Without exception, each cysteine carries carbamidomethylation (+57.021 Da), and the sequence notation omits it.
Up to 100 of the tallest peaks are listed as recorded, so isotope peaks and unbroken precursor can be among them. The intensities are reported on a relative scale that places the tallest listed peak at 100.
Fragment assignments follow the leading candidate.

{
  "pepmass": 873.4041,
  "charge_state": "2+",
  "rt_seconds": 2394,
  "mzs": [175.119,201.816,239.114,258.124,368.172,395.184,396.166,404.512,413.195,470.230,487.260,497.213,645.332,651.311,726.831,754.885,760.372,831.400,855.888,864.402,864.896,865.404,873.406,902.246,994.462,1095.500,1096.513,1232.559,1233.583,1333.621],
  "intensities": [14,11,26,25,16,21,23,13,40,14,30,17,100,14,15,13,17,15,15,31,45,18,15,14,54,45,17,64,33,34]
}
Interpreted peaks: 645.332 = y6; 1232.559 = y11; 994.462 = y9; 1095.500 = y10; 864.896 = parent-NH3(2+); 413.195 = b3; 1333.621 = y12; 864.402 = parent-H2O(2+); 487.260 = y4; 239.114 = HT internal; 258.124 = b2-H2O; 396.166 = b3-NH3; 395.184 = b3-H2O; 865.404 = parent-NH3(2+) iso1; 497.213 = b4-NH3; 760.372 = y7; 831.400 = y8; 873.406 = parent(2+); 726.831 = y13-H2O(2+); 175.119 = y1; 651.311 = b5; 470.230 = y4-NH3
Putative peptide: QFHTHTYADGTPQSR
P(correct): 99%
Theoretical neutral mass: 1744.7917 Da; Share of listed intensity explained: 84%; Bonds covered: 9 of 14; Protein: Dnaj-like protein (LtaPh_3011400, A0A640KMY6); Taxon: Leishmania tarentolae; Neutral mass: 1744.794 Da

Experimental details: Organisms in this study: Leishmania tarentolae and Trypanosoma cruzi cruzi. Enzyme: trypsin. The fragmentation method was HCD, and the measurements were made on Q Exactive.